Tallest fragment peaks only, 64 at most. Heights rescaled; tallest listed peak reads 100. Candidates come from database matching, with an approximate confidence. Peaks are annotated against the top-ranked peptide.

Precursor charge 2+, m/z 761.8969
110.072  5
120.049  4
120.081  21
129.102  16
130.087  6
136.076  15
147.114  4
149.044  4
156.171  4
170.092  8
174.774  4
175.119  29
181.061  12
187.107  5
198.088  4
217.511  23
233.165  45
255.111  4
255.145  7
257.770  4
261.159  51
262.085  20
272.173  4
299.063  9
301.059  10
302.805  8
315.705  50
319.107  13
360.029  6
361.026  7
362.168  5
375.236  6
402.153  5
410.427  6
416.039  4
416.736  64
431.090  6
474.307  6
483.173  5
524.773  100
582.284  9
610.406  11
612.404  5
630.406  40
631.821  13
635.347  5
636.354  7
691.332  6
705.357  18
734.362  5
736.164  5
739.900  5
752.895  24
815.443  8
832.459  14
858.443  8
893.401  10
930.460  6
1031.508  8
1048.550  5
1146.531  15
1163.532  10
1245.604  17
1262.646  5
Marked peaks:
y1 175.119
y3 375.236
y5 630.406
y7 832.459
y7++ 416.736
y9 1048.550
y9++ 524.773
y10++ 582.284
y11 1262.646
y11++ 631.821
y12++ 705.357
b2 261.159
b6 691.332
b8 893.401
y5-H2O 612.404
y7-NH3 815.443
y8-NH3 930.460
y9-NH3 1031.508
y10-NH3 1146.531
y11-NH3 1245.604
a2 233.165
prec-H2O++ 752.895
immonium F 120.081
Proposed peptide: LFVDTDSDVRLSR - very high
Formula: C65H107N19O23
Bond coverage: 8 of 12
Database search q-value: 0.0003
Source protein: Uridine-cytidine kinase 1 (Uck1, P52623)
Location: 156-168
Species: Mus musculus
Order not fixed by the main ion series: T5-D6, S7-D8, V9-R10, L11-S12

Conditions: Sample origin: Mus musculus. The sample: strain: NRAS-mutated mouse melanoma cells; material: cultured melanoma cells; medium: HAM F-12 with 10% fetal bovine serum; extract: anti-ARAF immunoprecipitation, on-bead tryptic digest. Proteolytic enzyme: trypsin. Fragment spectra were generated by HCD and measured on Q Exactive HF-X.